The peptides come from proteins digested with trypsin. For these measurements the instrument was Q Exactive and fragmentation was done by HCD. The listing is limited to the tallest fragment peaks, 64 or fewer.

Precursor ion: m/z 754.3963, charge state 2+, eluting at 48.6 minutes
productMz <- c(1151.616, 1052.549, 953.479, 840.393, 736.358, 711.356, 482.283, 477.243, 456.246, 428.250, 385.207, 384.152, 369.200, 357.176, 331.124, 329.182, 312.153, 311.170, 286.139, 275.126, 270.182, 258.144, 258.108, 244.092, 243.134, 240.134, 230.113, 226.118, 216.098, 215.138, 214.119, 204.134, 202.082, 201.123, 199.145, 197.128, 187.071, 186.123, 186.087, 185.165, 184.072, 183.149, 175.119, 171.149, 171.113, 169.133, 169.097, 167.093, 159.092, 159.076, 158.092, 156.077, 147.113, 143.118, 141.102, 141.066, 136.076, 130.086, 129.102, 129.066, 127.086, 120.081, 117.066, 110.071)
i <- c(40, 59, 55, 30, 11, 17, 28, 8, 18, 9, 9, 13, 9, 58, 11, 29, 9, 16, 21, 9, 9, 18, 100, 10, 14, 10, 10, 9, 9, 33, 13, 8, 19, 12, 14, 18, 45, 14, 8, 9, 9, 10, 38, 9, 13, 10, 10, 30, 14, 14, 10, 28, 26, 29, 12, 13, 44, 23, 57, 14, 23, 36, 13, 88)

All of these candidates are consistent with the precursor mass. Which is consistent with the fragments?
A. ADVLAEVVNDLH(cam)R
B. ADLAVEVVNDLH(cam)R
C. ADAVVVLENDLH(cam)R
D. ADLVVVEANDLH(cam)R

ADAVVVLENDLH(cam)R, candidate C. The b and y ions that match come to 6 for A, 5 for B, 13 for C and 5 for D.

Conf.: 90%
Peak labels: y(1)+ (175.119) | y(2)+ (369.200) | y(3)+ (482.283) | y(5)+ (711.356) | y(6)+ (840.393) | y(7)+ (953.479) | y(7)++ (477.243) | y(8)+ (1052.549) | y(9)+ (1151.616) | b(2)+ (187.071) | b(3)+ (258.108) | b(4)+ (357.176) | b(5)+ (456.246) | y(1)-NH3+ (158.092) | a(2)+ (159.076) | a(3)+ (230.113) | a(4)+ (329.182) | a(5)+ (428.250) | int. AV-CO (143.118) | int. AV (171.113) | int. VV-CO (171.149) | int. VV (199.145) | int. LE-CO (215.138) | int. EN-CO (216.098) | int. LE (243.134) | int. EN (244.092) | int. AVV (270.182) | int. DAV (286.139) | int. DAVV (385.207) | H immonium (110.071)